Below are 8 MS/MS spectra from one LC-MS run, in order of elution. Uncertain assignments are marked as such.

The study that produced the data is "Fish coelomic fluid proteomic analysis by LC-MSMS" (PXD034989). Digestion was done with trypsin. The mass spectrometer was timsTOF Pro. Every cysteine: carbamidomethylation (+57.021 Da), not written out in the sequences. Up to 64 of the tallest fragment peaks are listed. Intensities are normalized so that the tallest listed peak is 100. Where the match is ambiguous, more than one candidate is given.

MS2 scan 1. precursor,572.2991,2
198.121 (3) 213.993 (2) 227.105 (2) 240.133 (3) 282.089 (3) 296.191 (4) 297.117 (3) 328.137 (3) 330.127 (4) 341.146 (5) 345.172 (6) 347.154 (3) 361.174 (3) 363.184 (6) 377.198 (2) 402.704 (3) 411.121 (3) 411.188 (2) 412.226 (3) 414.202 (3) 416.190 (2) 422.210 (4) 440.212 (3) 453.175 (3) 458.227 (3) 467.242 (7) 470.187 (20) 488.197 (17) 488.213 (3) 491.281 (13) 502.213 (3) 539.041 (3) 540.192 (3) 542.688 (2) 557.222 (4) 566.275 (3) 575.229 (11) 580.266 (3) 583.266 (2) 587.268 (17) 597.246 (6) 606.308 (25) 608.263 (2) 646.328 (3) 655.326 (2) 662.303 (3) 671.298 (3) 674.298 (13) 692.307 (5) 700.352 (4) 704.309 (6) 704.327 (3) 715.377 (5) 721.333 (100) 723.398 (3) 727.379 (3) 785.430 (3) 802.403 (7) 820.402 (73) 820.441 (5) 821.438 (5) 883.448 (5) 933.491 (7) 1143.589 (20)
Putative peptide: (-17.03)-QVIVDDKESK
Conf.: very strong, 99%
Alternatives: n/a
Modifications: cyclisation to pyroglutamate on the N-terminus
Mass error: +1.5 ppm
Explained intensity: 58%
Identified fragments: y6+ 721.33, y7+ 820.40, y5+ 606.31, p+ 1143.59, int DDKE 488.20, y4+ 491.28, y8+ 933.49, y8++ 467.24, y7-H2O+ 802.40, y3-H2O+ 345.17, y3+ 363.18, y6-NH3+ 704.31, int VDD 330.13, y6++ 361.17

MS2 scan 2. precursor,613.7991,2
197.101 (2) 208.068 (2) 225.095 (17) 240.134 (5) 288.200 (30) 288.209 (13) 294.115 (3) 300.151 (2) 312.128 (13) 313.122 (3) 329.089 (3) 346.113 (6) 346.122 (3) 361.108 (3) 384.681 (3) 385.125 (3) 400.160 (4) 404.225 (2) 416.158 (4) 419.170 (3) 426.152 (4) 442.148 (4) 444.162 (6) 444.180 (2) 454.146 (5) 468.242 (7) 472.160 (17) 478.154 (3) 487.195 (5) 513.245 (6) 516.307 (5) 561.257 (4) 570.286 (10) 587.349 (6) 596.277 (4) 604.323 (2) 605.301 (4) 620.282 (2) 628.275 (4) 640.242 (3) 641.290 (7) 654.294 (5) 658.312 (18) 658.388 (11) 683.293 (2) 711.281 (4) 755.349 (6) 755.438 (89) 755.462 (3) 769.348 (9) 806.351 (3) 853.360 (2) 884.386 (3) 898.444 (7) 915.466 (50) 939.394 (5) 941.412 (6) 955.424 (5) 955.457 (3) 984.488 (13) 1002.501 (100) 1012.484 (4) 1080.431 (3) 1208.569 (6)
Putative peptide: SHSCPAALDIR
Conf.: very strong, 99%
Alternatives: n/a
Modifications: only the fixed ones
Mass error: -3.0 ppm
Explained intensity: 72%
Identified fragments: y9+ 1002.50, y7+ 755.44, y8+ 915.47, y2+ 288.20, b2+ 225.10, b4+ 472.16, y9-H2O+ 984.49, b3+ 312.13, y6+ 658.39, y10++ 570.29, y8-NH3+ 898.44, int PAALD 468.24, a4+ 444.16, y5+ 587.35, b9+ 939.39, y4+ 516.31, int PAA 240.13, b4-H2O+ 454.15, int SCPA 416.16, int CPAA 400.16, b7+ 711.28, b6+ 640.24, b8-H2O+ 806.35, b3-H2O+ 294.12, int HSC 385.13, a7+ 683.29, a2+ 197.10

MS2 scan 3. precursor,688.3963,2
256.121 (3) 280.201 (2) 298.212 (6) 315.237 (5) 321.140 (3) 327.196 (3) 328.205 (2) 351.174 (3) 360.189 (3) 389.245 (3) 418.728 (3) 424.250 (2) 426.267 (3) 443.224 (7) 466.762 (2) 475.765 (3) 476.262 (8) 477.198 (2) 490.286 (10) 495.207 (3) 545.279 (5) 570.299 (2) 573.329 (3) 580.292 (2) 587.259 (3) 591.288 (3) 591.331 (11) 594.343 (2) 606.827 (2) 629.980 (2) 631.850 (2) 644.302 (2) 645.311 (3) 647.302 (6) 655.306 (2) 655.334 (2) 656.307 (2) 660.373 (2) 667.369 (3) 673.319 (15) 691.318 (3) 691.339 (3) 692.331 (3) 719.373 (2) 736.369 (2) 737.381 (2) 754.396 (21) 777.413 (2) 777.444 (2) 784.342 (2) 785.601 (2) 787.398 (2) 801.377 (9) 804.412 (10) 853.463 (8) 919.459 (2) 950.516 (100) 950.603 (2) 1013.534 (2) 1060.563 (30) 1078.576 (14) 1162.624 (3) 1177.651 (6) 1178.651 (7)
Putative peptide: VVVQPVYTTEIK
Conf.: very strong, 99%
Alternatives: n/a
Modifications: none
Mass error: +1.6 ppm
Explained intensity: 59%
Identified fragments: y8+ 950.52, y9-H2O+ 1060.56, y6+ 754.40, y9+ 1078.58, y5+ 591.33, y4+ 490.29, y7+ 853.46, y10+ iso1 1178.65, y10+ 1177.65, b3+ 298.21, b4+ 426.27, int YTTE 495.21, int PVY 360.19, y8++ 475.77, b3-H2O+ 280.20, y8-H2O++ 466.76

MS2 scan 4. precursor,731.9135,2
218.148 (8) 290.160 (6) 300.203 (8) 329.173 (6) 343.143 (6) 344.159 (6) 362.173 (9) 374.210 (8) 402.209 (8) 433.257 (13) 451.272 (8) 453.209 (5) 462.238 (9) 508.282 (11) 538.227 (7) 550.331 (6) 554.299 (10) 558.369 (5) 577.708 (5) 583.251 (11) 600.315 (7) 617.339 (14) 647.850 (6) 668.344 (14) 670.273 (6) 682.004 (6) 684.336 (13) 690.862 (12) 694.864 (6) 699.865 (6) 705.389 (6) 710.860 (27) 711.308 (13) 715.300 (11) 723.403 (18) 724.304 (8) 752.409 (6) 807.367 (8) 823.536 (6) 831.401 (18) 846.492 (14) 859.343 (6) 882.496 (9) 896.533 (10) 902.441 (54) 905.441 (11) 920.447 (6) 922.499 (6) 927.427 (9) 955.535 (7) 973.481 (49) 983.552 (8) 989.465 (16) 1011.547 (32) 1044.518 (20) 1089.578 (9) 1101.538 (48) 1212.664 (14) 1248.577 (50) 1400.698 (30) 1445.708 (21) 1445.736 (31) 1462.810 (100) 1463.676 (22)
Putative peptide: HITVGPAGIWGINK
Conf.: strong, 90%
Alternatives: n/a
Modifications: none
Mass error: +2.2 ppm
Explained intensity: 23%
Identified fragments: p+ 1462.81, p-NH3++ 723.40, b9+ 846.49, y5+ 617.34, y12+ 1212.66, b4-H2O+ 433.26, b5+ 508.28, b11+ 1089.58, b4+ 451.27, y9+ 955.54, y5-NH3+ 600.32

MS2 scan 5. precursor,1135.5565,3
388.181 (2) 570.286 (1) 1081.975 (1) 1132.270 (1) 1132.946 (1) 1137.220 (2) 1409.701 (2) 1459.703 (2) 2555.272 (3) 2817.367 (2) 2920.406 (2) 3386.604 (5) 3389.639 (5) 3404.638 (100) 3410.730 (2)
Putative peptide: GTGATVTDFDEDGQLDLLVAHGESASQPISVFK
Conf.: weak, 60%
Alternatives: n/a
Identified fragments: p+ 3404.64, y24+ 2555.27, y27++ 1459.70, y26+ 2817.37, b5+ 388.18, b7-H2O+ 570.29

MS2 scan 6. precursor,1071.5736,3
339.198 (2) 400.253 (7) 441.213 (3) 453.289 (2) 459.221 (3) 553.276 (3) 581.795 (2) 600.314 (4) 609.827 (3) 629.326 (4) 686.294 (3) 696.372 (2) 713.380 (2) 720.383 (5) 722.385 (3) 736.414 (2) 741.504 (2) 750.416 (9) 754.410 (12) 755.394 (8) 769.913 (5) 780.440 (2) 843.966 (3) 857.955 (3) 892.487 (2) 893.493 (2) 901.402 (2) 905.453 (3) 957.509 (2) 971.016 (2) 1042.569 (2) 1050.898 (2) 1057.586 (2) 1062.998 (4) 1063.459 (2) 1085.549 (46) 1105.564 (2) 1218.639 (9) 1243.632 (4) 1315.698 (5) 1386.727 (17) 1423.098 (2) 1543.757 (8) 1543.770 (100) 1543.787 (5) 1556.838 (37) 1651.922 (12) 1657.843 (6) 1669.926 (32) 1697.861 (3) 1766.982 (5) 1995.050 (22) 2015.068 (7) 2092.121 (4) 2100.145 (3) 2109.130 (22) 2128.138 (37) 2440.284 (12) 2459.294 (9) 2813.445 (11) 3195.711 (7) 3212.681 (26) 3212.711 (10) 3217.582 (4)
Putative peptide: STHPPQGTVTVLPALGLPM(+15.99)TLPSFPEQPVGK
Conf.: strong, 90%
Alternatives: n/a
Modifications: oxidation on M19
Mass error: +1.2 ppm
Explained intensity: 56%
Identified fragments: y10+ 1085.55, b21+ 2128.14, b16+ 1556.84, b17+ 1669.93, p+ 3212.68, y19+ 1995.05, b14+ 1386.73, y7+ 754.41, b17-H2O+ 1651.92, b27+ 2813.45, b15++ 750.42, b24+ 2459.29, b12+ 1218.64, y4+ 400.25, b20+ 2015.07, b16-H2O++ 769.91, b13+ 1315.70, b18+ 1766.98, y14+ 1543.79, a21+ 2100.15, b11++ 553.28, b9+ 905.45, b12++ 609.83, b11+ 1105.56, b19++ 957.51

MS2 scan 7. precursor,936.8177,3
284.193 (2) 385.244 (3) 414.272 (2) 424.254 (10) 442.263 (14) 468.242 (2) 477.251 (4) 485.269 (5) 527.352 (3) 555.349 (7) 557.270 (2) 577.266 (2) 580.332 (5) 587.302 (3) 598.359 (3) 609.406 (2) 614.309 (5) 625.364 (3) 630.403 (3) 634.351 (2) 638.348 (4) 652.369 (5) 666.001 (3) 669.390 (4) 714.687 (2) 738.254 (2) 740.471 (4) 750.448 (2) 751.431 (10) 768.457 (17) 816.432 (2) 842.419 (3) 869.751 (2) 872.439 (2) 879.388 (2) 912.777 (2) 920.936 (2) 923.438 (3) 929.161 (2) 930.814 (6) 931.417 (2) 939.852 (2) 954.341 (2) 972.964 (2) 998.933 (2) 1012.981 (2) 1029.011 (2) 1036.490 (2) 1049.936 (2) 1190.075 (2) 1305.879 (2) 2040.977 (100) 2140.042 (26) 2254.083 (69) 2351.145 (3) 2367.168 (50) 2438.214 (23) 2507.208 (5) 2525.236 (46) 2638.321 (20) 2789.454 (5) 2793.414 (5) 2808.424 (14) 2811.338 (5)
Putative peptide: GIISALNVPVVEESNNIMNTVHGLCK
Conf.: strong, 90%
Alternatives: n/a
Modifications: only the fixed ones
Mass error: +0.1 ppm
Explained intensity: 81%
Identified fragments: y18+ 2040.98, y20+ 2254.08, y21+ 2367.17, y23+ 2525.24, y19+ 2140.04, y22+ 2438.21, y24+ 2638.32, b8+ 768.46, b5+ 442.26, p+ 2808.42, b5-H2O+ 424.25, b8-NH3+ 751.43, b6+ 555.35, p-H2O+++ 930.81, b7-NH3+ 652.37, y5+ 614.31, y23-H2O+ 2507.21, y4+ 477.25, b7+ 669.39, int IISA 385.24, y23+++ 842.42, a6+ 527.35, a5+ 414.27, b8-H2O+ 750.45, b3+ 284.19

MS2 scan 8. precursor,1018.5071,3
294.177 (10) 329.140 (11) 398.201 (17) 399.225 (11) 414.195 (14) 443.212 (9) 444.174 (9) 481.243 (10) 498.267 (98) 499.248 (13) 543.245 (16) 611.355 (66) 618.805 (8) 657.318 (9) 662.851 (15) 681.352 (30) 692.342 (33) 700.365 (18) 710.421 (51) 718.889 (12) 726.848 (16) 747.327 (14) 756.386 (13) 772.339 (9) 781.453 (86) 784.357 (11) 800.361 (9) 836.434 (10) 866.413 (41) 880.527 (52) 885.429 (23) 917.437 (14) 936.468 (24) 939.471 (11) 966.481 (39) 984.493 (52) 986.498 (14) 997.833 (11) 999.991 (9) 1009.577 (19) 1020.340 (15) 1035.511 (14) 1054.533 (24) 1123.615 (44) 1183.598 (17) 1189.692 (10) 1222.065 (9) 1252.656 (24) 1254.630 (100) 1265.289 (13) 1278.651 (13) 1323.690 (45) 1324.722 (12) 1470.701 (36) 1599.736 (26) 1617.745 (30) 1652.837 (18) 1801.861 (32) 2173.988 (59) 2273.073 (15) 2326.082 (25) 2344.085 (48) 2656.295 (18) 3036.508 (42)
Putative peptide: TGPAATKLGEVTEAESM(+15.99)IAGNEVAVIGFFK
Conf.: strong, 90%
Alternatives: n/a
Modifications: oxidation on M17
Mass error: -14.1 ppm
Explained intensity: 42%
Identified fragments: y4+ 498.27, y7+ 781.45, y5+ 611.36, b22+ 2173.99, y8+ 880.53, y6+ 710.42, b24+ 2344.09, y10+ 1123.62, b24-H2O+ 2326.08, y9+ 1009.58, y25+ 2656.30, b5+ 398.20, b23+ 2273.07, int NEVA 414.20, b26++ 1278.65, b6+ 499.25, y14++ 756.39, b9++ 399.23, b6-H2O+ 481.24, y2+ 294.18